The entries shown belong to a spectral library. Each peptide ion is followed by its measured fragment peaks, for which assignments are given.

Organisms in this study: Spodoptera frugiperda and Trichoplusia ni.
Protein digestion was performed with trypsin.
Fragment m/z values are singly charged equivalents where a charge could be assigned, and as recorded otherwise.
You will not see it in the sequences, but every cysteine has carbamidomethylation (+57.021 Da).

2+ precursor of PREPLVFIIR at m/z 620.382
120.081=11 imm F
175.119=40 y1
219.562=11
254.161=14 b2
271.180=11 y2-NH3
288.201=11 y2
554.294=11
596.708=12
781.908=11
839.490=13 b7
857.570=44 y7
917.834=11
924.566=13 a8
952.565=17 b8
970.262=11
986.607=49 y8
1065.632=16 b9
1142.436=12
1239.760=999 precursor
Posterior probability: 0.99

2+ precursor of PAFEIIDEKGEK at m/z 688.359
120.081=102 imm F
129.103=131 y1-H2O
136.076=54
136.437=56
141.102=623 a2
147.113=139 y1
147.389=107
158.721=54
169.097=999 b2
169.133=94
170.469=61
175.119=70
197.130=79
229.155=159
233.781=64
240.137=93
242.334=74
268.167=86
277.119=342 internal-FE
316.165=312 b3
333.173=94 y3
348.152=104 internal-AFE
358.025=80
361.030=83
367.201=72
445.210=568 b4
461.269=162 y4
503.115=81
558.298=99 b5
590.313=121 y5
641.334=79
660.367=100
705.345=406 y6
818.429=975 y7
891.474=158
892.478=323
931.518=601 y8
932.508=351
963.507=97
1060.543=956 y9
1207.611=563 y10
1208.629=416
1209.673=99
1278.654=547 y11
Posterior probability: 0.99

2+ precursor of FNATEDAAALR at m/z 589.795
120.081=477 imm F
126.126=25
129.103=32
136.075=32
140.490=26
142.794=27
153.922=27
158.092=51 y1-NH3
173.114=55
173.129=946
175.119=143 y1
201.124=403
215.137=34
217.097=185
234.124=54 a2
243.078=39
245.093=124 b2-NH3
262.119=526 b2
262.149=63
264.647=32
330.166=209
333.155=147 b3
381.139=72
389.185=76
414.712=33 y8-H2O++
430.279=143 y4
455.278=40
490.236=228
501.313=302 y5
539.267=40
557.785=52
603.319=432
616.343=403 y6
624.162=36
718.349=380
745.387=550 y7
846.433=886 y8
849.389=812
899.458=67 y9-H2O
917.471=909 y9
960.418=65
961.397=39
978.434=999
1023.666=41
1031.513=72 y10
1032.539=63
1143.535=67
Posterior probability: 0.99

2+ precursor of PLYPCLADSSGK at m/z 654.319
129.102=11 y1-H2O
136.076=58 imm Y
178.212=12
183.149=314 a2
204.135=17 y2
211.144=433 b2
233.129=13
258.091=39 internal-PC
288.139=11
291.168=17 y3
371.175=37 internal-PCL
374.208=95 b3
378.199=54 y4
442.212=28 internal-PCLA
493.226=52 y5
557.239=75 internal-PCLAD
564.263=62 y6
644.269=15 internal-PCLADS
677.347=75 y7
720.303=19
731.301=10
806.336=20
837.377=97 y8
906.407=11
916.422=46 y9-H2O
934.431=999 y9
1019.486=14
1079.487=11 y10-H2O
1097.494=386 y10
1210.580=61 y11
1307.624=42 precursor
Posterior probability: 0.99